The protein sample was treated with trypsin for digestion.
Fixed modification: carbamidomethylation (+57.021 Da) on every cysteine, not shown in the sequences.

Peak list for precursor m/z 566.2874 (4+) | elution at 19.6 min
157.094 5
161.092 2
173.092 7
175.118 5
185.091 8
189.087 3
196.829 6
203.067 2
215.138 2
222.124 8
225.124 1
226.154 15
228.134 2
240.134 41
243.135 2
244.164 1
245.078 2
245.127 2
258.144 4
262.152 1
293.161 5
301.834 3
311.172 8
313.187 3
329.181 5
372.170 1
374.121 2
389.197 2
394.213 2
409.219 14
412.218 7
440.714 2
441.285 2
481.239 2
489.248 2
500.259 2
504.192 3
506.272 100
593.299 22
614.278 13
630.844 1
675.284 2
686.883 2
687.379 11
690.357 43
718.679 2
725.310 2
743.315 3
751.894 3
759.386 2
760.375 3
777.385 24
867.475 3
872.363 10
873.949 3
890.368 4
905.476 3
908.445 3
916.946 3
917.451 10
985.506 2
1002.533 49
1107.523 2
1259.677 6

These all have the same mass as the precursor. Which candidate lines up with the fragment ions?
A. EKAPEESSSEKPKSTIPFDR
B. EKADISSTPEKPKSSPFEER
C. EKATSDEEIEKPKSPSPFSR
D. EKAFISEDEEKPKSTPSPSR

(C)
The b and y ions that match come to 3 for A, 4 for B, 16 for C and 4 for D.

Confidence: 99%
Assignments: {"y1": 175.12, "y2": 262.15, "y3": 409.22, "y4": 506.27, "y5": 593.30, "y6": 690.36, "y7": 777.39, "y7²⁺": 389.20, "y8": 905.48, "y9": 1002.53, "y11": 1259.68, "y12²⁺": 686.88, "y16²⁺": 916.95, "b2": 258.14, "b3": 329.18, "b8": 890.37, "y2-NH3": 245.13, "y4-NH3": 489.25, "y7-H2O": 759.39, "y9-NH3": 985.51, "y16-NH3²⁺": 908.45, "b2-H2O": 240.13, "b3-H2O": 311.17, "b4-H2O": 412.22, "b6-H2O": 614.28, "b7-H2O": 743.32, "b8-H2O": 872.36, "int TS-CO": 161.09, "int AT": 173.09, "int SP": 185.09, "int TS": 189.09, "int SD": 203.07, "int EI-CO": 215.14, "int EI-H2O": 225.12, "int KP": 226.15, "int EI": 243.14, "int DE": 245.08, "int PKS": 313.19, "int DEE": 374.12}